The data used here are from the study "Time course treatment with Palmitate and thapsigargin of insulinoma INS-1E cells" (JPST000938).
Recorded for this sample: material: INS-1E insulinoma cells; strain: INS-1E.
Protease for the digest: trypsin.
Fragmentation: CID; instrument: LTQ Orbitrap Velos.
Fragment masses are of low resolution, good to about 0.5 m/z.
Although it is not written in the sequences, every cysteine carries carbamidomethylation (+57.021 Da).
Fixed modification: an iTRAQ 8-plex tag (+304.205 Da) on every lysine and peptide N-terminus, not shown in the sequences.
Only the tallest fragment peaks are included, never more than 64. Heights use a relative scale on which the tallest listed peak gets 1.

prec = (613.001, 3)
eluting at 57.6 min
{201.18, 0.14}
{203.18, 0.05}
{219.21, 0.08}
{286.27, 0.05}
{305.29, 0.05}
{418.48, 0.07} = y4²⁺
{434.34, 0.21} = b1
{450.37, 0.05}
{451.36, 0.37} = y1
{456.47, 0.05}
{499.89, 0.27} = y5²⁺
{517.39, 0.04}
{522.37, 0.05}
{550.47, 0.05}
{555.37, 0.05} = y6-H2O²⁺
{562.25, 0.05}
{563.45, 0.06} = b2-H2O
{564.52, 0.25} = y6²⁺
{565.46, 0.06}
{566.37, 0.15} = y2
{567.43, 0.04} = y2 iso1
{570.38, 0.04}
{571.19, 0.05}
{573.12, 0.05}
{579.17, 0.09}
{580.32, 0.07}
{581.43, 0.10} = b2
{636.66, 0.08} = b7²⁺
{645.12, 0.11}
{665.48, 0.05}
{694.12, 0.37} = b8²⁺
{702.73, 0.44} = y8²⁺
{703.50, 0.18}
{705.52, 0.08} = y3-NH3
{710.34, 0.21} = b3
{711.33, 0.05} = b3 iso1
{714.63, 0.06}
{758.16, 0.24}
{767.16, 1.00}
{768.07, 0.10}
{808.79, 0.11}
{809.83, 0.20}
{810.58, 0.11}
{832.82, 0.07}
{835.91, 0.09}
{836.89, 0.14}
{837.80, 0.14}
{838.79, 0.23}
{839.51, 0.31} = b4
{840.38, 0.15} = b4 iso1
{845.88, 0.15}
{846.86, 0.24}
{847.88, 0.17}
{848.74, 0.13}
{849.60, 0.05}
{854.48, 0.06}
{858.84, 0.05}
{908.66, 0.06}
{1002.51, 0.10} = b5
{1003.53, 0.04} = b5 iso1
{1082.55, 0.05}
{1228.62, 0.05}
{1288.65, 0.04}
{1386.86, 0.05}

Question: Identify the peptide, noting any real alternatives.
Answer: EFEEYIRDK - firm, 99%

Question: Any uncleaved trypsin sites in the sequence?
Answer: It contains 1, located after R7.